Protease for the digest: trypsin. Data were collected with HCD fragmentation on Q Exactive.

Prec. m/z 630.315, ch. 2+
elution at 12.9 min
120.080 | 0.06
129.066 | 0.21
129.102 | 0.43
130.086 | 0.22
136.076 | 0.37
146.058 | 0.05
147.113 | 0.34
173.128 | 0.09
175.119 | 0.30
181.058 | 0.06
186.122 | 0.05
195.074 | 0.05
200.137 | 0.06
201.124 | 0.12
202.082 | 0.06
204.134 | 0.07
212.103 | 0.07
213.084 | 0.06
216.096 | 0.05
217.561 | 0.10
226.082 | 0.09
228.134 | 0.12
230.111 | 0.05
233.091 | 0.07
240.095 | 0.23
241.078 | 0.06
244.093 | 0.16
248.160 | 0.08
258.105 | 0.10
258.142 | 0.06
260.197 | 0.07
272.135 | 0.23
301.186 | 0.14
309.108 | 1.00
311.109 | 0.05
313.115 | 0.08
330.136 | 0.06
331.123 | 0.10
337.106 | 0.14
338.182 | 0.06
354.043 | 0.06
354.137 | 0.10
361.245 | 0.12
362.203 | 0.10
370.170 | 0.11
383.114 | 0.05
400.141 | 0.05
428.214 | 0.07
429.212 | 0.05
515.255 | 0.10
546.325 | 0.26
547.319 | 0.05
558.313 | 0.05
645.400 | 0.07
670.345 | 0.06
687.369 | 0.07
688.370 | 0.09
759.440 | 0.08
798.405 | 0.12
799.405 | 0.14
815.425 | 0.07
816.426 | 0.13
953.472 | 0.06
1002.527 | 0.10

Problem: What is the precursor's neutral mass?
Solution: 1258.615 Da, obtained as 2 × (m/z − 1.00728).

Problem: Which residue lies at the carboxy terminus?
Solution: Lysine (K).

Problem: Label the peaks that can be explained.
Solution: 147.11 -> y1, 260.20 -> y2, 361.25 -> y3, 546.33 -> y5, 645.40 -> y6, 759.44 -> y7, 1002.53 -> y9, 258.11 -> b2, 129.10 -> y1-H2O, 130.09 -> y1-NH3, 240.10 -> b2-H2O, 241.08 -> b2-NH3, 354.14 -> b3-H2O, 230.11 -> a2

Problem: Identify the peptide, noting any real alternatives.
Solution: EQNENVGQTLK
P(correct): 99%
Not ruled out: -

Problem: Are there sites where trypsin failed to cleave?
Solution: No site was missed.

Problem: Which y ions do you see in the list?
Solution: y1, y2, y3, y5, y6, y7 and y9.

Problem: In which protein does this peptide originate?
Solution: HAUS augmin-like complex subunit 5 (Haus5, Q9D786), residues 561 to 571.

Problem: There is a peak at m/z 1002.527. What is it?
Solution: m/z 1002.527 is y9: the last 9 residues (NENVGQTLK), charge 1+.